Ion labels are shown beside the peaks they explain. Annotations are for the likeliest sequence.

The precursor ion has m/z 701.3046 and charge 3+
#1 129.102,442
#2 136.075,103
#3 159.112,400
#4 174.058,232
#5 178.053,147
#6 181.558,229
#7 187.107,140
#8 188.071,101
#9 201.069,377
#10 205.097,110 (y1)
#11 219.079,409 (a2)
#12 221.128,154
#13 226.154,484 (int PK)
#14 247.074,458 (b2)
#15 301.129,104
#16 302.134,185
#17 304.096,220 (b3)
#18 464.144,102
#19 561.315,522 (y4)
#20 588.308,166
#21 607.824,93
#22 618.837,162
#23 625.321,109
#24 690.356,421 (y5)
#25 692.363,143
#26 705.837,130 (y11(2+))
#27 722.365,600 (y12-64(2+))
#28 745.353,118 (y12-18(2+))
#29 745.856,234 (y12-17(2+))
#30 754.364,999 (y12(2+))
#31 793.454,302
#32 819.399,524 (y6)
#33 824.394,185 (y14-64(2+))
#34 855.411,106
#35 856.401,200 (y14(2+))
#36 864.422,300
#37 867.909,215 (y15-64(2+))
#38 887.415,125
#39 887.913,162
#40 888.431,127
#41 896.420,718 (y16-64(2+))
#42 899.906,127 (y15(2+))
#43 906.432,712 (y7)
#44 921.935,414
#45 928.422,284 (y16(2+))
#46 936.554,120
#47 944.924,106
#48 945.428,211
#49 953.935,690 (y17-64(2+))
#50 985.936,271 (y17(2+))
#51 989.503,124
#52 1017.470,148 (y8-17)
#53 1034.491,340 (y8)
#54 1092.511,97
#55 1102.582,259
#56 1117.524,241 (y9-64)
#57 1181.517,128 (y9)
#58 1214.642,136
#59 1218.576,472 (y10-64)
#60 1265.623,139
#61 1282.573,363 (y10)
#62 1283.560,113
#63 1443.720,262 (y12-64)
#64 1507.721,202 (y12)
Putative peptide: MDGSGM(+15.99)PKTM(+15.99)QSEETRVW
Est. probability: 0.99
PTMs: oxidation on M6 and oxidation on M10 | Share of listed intensity explained: 63% | Backbone bonds with an ion: 14 of 17 | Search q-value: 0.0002 | Protein's organism: Homo sapiens

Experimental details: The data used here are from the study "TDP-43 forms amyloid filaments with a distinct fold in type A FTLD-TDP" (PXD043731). Species of origin: Homo sapiens. Proteolysis was carried out with chymotrypsin. Acquired on Orbitrap Eclipse with HCD.